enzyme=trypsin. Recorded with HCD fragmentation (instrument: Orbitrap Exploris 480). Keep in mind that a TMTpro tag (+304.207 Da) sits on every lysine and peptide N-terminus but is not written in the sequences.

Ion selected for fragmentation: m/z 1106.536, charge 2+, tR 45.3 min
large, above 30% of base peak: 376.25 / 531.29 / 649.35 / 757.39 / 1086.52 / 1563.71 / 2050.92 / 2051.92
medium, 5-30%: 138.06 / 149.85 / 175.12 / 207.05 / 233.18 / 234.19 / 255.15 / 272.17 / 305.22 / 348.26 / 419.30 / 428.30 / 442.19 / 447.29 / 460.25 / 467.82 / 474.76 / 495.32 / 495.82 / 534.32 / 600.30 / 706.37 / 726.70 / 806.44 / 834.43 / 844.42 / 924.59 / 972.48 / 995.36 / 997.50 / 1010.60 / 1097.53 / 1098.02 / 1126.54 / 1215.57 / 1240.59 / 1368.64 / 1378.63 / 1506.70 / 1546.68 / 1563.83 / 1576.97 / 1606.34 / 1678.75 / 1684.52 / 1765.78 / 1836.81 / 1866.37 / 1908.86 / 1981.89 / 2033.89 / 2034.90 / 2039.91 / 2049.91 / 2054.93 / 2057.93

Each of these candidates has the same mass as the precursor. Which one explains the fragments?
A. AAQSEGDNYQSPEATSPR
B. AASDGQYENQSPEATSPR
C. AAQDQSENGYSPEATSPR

The answer is AASDGQYENQSPEATSPR, option B.

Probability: 99%
Peaks accounted for:
175.12	y1
272.17	y2
460.25	y4
531.29	y5
757.39	y7
844.42	y8
972.48	y9
1086.52	y10
1215.57	y11
1378.63	y12
1506.70	y13
1563.71	y14
1678.75	y15
1765.78	y16
1836.81	y17
376.25	b1
447.29	b2
534.32	b3
649.35	b4
706.37	b5
834.43	b6
997.50	b7
1126.54	b8
1240.59	b9
1368.64	b10
255.15	y2-NH3
1546.68	y14-NH3
348.26	a1
419.30	a2
806.44	a6
1097.53	prec-H2O²⁺
1098.02	prec-NH3²⁺
442.19	int. QSPE
305.22	cleaved tag